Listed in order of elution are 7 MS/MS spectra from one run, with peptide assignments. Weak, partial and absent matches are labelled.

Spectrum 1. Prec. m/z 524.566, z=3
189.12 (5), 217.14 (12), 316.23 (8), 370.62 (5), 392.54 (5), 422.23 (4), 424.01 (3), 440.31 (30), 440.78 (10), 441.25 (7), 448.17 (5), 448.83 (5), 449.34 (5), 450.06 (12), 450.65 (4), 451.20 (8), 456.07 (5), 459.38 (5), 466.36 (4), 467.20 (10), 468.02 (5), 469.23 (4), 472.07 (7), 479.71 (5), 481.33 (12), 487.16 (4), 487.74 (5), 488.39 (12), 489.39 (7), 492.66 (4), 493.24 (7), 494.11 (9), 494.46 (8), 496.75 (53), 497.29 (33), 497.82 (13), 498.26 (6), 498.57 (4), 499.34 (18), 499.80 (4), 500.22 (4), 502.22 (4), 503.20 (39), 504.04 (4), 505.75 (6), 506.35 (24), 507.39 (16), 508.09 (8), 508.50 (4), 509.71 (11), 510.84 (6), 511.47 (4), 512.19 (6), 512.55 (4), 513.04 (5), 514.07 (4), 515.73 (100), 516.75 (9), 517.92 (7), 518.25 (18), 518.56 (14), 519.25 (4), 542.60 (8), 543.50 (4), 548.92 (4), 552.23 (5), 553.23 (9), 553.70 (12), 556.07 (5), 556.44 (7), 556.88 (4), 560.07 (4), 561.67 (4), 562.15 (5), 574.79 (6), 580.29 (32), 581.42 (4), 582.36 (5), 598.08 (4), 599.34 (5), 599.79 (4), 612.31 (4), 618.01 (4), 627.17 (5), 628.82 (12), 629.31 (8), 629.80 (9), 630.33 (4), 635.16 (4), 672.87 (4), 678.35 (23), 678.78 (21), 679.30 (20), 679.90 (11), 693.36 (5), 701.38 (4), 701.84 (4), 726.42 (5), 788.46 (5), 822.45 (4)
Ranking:
1) SEVC(triox)ILHEYM(ox)QR | fair
2) SEVC(triox)ILH(ox)EYMQR | speculative
Localization is not certain.
Peak annotations for the first candidate: 450.06 -> y3, 440.31 -> y6(2+), 496.75 -> y7(2+), 553.70 -> y8(2+), 628.82 -> y9(2+), 678.35 -> y10(2+), 217.14 -> b2, 316.23 -> b3, 467.20 -> b4, 580.29 -> b5, 693.36 -> b6, 581.42 -> b5 M+1

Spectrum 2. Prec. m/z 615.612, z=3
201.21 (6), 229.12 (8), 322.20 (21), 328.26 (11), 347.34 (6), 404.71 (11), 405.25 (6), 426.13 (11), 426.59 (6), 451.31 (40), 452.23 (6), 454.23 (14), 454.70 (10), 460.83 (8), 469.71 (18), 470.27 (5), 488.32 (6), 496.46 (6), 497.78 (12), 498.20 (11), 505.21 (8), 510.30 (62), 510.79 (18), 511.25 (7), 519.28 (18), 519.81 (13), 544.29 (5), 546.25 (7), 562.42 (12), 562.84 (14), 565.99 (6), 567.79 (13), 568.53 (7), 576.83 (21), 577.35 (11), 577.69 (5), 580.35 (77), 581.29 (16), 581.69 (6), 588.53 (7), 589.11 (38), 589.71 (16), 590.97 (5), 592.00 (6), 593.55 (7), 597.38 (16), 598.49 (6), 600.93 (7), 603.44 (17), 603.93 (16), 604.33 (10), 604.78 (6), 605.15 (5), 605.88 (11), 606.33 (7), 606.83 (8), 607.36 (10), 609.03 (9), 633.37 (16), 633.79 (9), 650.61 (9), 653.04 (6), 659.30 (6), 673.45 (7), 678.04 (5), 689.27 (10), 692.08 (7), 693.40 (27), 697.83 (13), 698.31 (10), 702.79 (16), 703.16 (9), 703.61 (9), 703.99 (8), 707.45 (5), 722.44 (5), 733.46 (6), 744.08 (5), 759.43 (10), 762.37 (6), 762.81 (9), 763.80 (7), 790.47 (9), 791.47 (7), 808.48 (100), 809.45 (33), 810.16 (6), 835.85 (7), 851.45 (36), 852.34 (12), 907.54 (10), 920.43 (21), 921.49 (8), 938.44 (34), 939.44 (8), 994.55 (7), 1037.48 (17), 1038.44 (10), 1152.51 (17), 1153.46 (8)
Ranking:
1) VEVC(triox)KDESVDLEEFR | good
Peak annotations: 322.20 -> y2, 451.31 -> y3, 580.35 -> y4, 693.40 -> y5, 347.34 -> y5(2+), 808.48 -> y6, 404.71 -> y6(2+), 907.54 -> y7, 454.23 -> y7(2+), 994.55 -> y8, 497.78 -> y8(2+), 562.42 -> y9(2+), 759.43 -> y12(2+), 229.12 -> b2, 328.26 -> b3, 607.36 -> b5, 722.44 -> b6, 851.45 -> b7, 426.13 -> b7(2+), 938.44 -> b8, 469.71 -> b8(2+), 1037.48 -> b9, 519.28 -> b9(2+), 1152.51 -> b10, 576.83 -> b10(2+), 633.37 -> b11(2+), 697.83 -> b12(2+), 762.37 -> b13(2+), 835.85 -> b14(2+), 790.47 -> y6-H2O, 920.43 -> b8-H2O, 460.83 -> b8-H2O(2+), 510.30 -> b9-H2O(2+), 567.79 -> b10-H2O(2+), 201.21 -> a2, 452.23 -> y3 M+1, 581.29 -> y4 M+1, 809.45 -> y6 M+1, 852.34 -> b7 M+1, 921.49 -> b8-H2O M+1, 939.44 -> b8 M+1, 1038.44 -> b9 M+1, 1153.46 -> b10 M+1

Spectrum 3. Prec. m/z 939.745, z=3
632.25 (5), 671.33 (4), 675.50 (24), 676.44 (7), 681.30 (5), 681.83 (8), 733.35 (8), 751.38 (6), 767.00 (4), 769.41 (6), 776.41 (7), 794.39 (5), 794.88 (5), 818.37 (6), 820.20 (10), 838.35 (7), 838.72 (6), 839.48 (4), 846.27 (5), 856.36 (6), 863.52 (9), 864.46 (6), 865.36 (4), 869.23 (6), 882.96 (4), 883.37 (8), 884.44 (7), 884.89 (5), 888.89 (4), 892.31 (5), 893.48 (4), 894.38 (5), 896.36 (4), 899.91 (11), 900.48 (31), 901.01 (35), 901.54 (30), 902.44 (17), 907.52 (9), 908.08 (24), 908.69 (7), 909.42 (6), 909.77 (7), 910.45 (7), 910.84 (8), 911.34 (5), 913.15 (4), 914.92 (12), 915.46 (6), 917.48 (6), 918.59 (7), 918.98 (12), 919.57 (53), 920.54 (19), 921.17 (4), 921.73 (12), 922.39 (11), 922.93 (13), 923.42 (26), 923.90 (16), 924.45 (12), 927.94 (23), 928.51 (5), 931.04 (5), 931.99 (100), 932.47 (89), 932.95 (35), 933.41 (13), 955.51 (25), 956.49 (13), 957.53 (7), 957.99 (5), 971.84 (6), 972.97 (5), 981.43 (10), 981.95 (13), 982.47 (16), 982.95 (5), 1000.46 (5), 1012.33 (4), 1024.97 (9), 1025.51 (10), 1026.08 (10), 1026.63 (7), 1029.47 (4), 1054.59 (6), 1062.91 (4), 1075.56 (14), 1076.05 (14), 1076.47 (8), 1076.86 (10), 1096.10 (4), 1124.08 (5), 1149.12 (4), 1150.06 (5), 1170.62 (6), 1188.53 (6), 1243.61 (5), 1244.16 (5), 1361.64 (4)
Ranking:
1) SSASSTFTSVPSM(ox)GIGM(diox)MFSTPTDNTK | speculative
2) SSASSTFTSVPSM(ox)GIGMM(diox)FSTPTDNTK | speculative
Localization is not certain.
Peak annotations for the first candidate: 675.50 -> y6, 776.41 -> y7, 863.52 -> y8, 1361.64 -> y12, 931.99 -> y17(2+), 981.43 -> y18(2+), 1024.97 -> y19(2+), 1075.56 -> y20(2+), 769.41 -> b8, 856.36 -> b9, 955.51 -> b10, 676.44 -> y6 M+1, 864.46 -> y8 M+1, 956.49 -> b10 M+1

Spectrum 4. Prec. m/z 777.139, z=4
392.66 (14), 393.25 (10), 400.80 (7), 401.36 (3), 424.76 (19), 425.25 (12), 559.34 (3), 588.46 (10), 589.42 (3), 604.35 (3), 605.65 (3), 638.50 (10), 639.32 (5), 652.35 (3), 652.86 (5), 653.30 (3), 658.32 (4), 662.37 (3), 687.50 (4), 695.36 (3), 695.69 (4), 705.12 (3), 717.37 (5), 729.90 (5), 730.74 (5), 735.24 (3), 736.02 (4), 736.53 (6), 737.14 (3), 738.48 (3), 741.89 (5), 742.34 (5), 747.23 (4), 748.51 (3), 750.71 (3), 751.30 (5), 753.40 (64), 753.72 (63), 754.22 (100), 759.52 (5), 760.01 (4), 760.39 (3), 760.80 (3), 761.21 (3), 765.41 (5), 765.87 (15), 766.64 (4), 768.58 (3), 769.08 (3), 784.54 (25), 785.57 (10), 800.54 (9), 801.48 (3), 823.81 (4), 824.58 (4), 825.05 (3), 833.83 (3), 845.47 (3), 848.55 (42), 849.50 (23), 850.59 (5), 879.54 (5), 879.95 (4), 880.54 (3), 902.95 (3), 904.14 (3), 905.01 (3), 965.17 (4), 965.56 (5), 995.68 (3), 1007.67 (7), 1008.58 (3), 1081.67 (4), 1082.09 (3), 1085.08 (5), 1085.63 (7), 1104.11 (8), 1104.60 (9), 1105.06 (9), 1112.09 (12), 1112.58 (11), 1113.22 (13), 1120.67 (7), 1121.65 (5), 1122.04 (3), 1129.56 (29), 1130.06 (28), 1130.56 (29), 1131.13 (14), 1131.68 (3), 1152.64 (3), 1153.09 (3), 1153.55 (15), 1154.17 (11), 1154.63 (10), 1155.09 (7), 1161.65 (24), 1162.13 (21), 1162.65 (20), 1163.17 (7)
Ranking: unidentified

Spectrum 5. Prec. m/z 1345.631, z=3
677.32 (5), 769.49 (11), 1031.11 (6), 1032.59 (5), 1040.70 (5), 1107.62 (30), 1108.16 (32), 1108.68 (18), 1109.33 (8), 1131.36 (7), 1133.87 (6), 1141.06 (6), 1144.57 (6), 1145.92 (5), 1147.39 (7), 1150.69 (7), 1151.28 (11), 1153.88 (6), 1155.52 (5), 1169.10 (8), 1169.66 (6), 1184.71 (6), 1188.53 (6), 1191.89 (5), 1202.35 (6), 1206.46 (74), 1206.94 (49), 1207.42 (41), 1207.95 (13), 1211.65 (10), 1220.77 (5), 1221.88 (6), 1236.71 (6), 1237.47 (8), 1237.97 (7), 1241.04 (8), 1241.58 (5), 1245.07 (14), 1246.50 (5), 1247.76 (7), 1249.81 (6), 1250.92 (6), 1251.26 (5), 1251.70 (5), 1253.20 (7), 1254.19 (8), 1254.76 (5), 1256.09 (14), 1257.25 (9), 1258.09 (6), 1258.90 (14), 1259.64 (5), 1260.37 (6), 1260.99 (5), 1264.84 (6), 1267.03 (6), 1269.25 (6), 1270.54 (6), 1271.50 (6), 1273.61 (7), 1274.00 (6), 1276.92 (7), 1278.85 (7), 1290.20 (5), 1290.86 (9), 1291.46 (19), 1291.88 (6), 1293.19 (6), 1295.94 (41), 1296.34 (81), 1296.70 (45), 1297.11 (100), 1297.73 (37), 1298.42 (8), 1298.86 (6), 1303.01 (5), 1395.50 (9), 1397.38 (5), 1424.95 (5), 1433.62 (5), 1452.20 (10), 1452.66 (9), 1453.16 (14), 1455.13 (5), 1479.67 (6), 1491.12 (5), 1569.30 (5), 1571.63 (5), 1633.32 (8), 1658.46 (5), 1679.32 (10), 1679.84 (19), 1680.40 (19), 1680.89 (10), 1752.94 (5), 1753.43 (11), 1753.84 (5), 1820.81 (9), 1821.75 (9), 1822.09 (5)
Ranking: unassigned

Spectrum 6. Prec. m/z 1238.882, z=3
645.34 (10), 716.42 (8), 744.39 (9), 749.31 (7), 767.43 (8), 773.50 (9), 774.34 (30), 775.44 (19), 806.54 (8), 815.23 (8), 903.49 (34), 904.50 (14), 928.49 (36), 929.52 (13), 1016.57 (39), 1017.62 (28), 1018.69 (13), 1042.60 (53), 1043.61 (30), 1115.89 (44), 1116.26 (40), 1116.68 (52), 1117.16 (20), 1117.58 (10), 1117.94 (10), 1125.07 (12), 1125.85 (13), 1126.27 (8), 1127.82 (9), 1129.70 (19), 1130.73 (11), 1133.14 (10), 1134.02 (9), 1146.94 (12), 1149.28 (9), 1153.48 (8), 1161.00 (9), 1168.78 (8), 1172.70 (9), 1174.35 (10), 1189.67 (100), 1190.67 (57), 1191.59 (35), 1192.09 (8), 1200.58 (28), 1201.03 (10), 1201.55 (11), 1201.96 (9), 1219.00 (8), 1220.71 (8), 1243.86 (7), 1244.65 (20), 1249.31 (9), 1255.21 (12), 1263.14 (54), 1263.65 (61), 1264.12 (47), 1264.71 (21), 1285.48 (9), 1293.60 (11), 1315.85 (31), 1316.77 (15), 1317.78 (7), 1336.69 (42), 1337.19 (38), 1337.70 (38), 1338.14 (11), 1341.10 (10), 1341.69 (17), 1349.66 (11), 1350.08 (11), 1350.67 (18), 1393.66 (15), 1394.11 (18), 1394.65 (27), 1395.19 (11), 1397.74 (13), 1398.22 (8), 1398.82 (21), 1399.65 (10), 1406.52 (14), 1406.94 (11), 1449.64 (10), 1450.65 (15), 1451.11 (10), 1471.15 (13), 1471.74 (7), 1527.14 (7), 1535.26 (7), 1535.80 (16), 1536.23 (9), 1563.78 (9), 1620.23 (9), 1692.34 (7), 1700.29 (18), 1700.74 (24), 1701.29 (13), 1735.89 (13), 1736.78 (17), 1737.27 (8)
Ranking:
1) DRVDEEALNFPYEDDFDN(deam)DVDALLEEGLC(cam)APK | tentative
2) DRVDEEALN(deam)FPYEDDFDNDVDALLEEGLC(cam)APK | speculative
Localization is not certain.
Peak annotations for the first candidate: 645.34 -> y6, 774.34 -> y7, 903.49 -> y8, 1016.57 -> y9, 1129.70 -> y10, 1315.85 -> y12, 1263.65 -> y22(2+), 1337.19 -> y23(2+), 1394.11 -> y24(2+), 1450.65 -> y25(2+), 744.39 -> b6, 815.23 -> b7, 928.49 -> b8, 1042.60 -> b9, 1189.67 -> b10, 1449.64 -> b12, 1293.60 -> b22(2+), 1350.08 -> b23(2+), 1406.94 -> b24(2+), 1471.15 -> b25(2+), 1535.80 -> b26(2+), 1700.74 -> b29(2+), 1200.58 -> y11 or b20(2+), 1397.74 -> y13-NH3 or b24-H2O(2+), 775.44 -> y7 M+1, 904.50 -> y8 M+1, 929.52 -> b8 M+1, 1017.62 -> y9 M+1, 1043.61 -> b9 M+1, 1130.73 -> y10 M+1, 1190.67 -> b10 M+1, 1316.77 -> y12 M+1

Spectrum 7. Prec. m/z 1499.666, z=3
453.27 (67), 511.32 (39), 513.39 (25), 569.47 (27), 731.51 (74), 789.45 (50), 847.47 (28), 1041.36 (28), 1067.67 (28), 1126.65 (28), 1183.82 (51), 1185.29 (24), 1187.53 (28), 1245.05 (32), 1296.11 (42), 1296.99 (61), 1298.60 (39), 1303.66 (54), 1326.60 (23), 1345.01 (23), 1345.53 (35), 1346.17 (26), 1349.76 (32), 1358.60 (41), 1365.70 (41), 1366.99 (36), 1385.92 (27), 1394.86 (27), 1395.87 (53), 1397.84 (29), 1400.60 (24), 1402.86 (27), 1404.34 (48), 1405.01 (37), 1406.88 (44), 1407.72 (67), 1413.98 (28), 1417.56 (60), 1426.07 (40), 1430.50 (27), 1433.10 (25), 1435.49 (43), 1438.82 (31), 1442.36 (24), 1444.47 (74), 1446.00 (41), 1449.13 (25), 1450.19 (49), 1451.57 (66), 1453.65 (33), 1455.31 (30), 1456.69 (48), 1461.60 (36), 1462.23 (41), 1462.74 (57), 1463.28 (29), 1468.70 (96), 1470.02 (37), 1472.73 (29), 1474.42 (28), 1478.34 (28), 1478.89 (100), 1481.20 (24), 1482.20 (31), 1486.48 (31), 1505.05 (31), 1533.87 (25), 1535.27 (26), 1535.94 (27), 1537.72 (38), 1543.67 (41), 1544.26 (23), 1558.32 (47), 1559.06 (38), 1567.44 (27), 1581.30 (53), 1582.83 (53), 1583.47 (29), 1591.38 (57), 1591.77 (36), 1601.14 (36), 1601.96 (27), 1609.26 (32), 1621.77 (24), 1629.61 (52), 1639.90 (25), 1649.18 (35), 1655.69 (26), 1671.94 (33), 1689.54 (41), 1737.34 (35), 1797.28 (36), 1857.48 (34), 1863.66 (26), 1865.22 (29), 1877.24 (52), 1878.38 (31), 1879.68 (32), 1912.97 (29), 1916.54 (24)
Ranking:
1) EYDNPTNNSMSLRDEHNYTLSIHELGPQEEESTGVSFEK | tentative
2) RSDGEQDGAAGSMDASTQGLLEGIGLDGDTLAPMETDEPTASDSK picked at isotope +1 | speculative
The evidence is split between these peptides.
Peak annotations for the first candidate: 1366.99 -> b23(2+), 1916.54 -> b33(2+)

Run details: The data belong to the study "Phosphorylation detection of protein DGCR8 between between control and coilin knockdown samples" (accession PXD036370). The material is from Homo sapiens. The proteins were cleaved with trypsin. Run on Orbitrap Fusion, fragmented with CID. Fragment tolerance: 0.5 m/z.